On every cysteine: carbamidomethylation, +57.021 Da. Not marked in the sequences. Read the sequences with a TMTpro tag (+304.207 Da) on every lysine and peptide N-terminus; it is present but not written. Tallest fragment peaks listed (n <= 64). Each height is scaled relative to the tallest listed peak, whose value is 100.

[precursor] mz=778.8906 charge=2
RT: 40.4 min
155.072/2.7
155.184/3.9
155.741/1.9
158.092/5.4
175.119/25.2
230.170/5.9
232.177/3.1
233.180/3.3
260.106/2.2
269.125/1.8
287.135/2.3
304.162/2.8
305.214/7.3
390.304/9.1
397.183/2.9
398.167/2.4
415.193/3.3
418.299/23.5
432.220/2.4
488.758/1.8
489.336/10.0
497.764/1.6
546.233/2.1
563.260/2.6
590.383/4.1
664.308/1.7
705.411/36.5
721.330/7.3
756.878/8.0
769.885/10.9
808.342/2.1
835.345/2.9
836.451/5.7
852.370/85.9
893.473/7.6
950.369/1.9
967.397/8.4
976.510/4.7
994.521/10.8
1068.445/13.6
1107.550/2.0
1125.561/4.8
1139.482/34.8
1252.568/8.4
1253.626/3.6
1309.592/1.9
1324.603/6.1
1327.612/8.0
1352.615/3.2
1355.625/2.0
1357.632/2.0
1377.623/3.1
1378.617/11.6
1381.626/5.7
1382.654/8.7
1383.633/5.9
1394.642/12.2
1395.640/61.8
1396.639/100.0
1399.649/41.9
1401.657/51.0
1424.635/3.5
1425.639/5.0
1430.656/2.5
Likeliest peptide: LATDMGTMQER (confidence 99%)
Chemical formula: C57[13C]7H110N16[15N]2O22S2
Precursor error: +0.5 ppm
Explained intensity: 48%
Bonds covered: 10 of 10
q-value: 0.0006
Protein: ATP synthase F(1) complex catalytic subunit beta, mitochondrial (Atp5f1b, P56480)
Residues: 335-345
Species: Mus musculus
Observed mass: 1555.767 Da
Cleavage: one end was not made by the enzyme
Order not shown by the fragments: none
Assignments: [(158.09, "y1-NH3"), (175.12, "y1"), (260.11, "int(MQ)"), (287.14, "y2-NH3"), (304.16, "y2"), (305.21, "intact tag"), (390.30, "a1"), (415.19, "y3-NH3"), (418.30, "b1"), (432.22, "y3"), (489.34, "b2"), (546.23, "y4-NH3"), (563.26, "y4"), (590.38, "b3"), (664.31, "y5"), (705.41, "b4"), (721.33, "y6"), (769.89, "p-H2O^2"), (835.35, "y7-NH3"), (836.45, "b5"), (852.37, "y7"), (893.47, "b6"), (950.37, "y8-NH3"), (967.40, "y8"), (976.51, "b7-H2O"), (994.52, "b7"), (1068.45, "y9"), (1107.55, "b8-H2O"), (1125.56, "b8"), (1139.48, "y10"), (1253.63, "b9"), (1382.65, "b10")]

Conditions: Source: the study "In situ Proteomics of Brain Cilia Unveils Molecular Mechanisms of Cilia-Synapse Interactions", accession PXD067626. Taxonomy: Mus musculus. Recorded for this sample: extract: streptavidin-enriched biotinylated proteins; fraction: fraction 4. Protein cleavage by trypsin. For these spectra the fragmentation method was HCD.